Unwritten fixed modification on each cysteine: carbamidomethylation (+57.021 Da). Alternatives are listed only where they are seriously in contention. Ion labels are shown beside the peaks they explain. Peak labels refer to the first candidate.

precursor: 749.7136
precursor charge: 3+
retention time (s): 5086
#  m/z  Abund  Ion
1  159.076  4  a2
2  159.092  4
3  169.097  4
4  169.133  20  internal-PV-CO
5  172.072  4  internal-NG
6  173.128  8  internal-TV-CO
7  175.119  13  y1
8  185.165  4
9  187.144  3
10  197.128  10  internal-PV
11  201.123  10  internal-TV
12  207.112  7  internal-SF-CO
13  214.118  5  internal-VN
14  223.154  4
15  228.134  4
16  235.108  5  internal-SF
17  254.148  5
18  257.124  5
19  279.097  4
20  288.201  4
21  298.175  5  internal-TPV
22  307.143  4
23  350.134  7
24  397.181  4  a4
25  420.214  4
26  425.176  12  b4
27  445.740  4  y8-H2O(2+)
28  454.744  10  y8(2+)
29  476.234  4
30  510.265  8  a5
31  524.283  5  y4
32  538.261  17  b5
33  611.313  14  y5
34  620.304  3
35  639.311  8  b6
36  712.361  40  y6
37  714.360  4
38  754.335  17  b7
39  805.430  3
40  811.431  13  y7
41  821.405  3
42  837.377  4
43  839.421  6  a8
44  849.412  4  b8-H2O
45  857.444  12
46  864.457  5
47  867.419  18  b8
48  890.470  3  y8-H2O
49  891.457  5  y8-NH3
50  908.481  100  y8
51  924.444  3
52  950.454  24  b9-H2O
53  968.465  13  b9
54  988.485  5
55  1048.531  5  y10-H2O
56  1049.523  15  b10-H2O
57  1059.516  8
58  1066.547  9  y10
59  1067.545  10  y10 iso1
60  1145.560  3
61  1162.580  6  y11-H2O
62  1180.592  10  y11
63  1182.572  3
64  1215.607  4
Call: GETHITDLTVNGTPVTSFTTR [very strong]
Formula: C96H155N27O35; Monoisotopic mass: 2246.1179 Da; Precursor mass error: +0.5 ppm; Backbone bonds with an ion: 14 of 20; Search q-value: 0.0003; Neutral mass: 2246.119 Da; Residues whose order the peaks leave open: G1-H4, G12-T13, F18-T20

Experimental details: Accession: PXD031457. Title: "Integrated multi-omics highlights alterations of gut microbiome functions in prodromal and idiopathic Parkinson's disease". The sample: organism: human gut metagenome; material: feces. The proteins were cleaved with trypsin. For these measurements the instrument was Q Exactive HF.